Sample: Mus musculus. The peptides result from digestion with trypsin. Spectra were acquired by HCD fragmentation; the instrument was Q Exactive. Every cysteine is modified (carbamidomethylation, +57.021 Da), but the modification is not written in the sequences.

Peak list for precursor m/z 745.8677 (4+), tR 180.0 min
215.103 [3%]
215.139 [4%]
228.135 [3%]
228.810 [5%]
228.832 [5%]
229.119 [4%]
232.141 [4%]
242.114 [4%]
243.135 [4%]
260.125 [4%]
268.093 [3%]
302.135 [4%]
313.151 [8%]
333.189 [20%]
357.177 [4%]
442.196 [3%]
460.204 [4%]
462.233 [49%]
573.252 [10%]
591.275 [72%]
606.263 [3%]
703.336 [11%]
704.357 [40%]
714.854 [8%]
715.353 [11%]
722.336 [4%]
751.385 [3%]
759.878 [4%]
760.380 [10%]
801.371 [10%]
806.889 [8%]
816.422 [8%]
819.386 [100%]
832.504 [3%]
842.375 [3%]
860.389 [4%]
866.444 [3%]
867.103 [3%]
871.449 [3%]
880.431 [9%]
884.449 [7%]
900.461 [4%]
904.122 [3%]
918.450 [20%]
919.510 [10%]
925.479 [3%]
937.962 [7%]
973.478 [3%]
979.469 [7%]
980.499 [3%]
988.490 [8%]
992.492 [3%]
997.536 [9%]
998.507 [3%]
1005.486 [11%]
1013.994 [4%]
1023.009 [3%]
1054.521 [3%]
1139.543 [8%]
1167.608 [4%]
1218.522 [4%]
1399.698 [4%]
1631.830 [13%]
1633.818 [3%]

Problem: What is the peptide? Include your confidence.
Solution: {"TGTAEMSSILEERILGADTSVDLEETGR": "firm"}

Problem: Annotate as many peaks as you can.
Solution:
215.10  VD internal
215.14  LE-CO internal
229.12  DL internal
232.14  y2
242.11  b3-H2O
243.14  LE internal
260.13  b3
302.14  TAE internal
313.15  b4-H2O
333.19  y3
357.18  LGAD internal
442.20  b5-H2O
460.20  b5
462.23  y4
591.28  y5
703.34  b13++
704.36  y6
759.88  b14++
801.37  y7-H2O
816.42  b15++
819.39  y7
860.39  b9-H2O
866.44  y16++
871.45  b17-H2O++
918.45  y8
937.96  b18++
973.48  b10-H2O
979.47  b19-H2O++
988.49  b19++
1005.49  y9
1023.01  b20-H2O++
1631.83  b15

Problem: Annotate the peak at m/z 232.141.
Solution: The ion y2 gives the peak at m/z 232.141; it corresponds to the last 2 residues (GR), charge 1+.

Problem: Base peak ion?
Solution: The peak at m/z 819.386 comes from y7, that is, the last 7 residues (DLEETGR), charge 1+.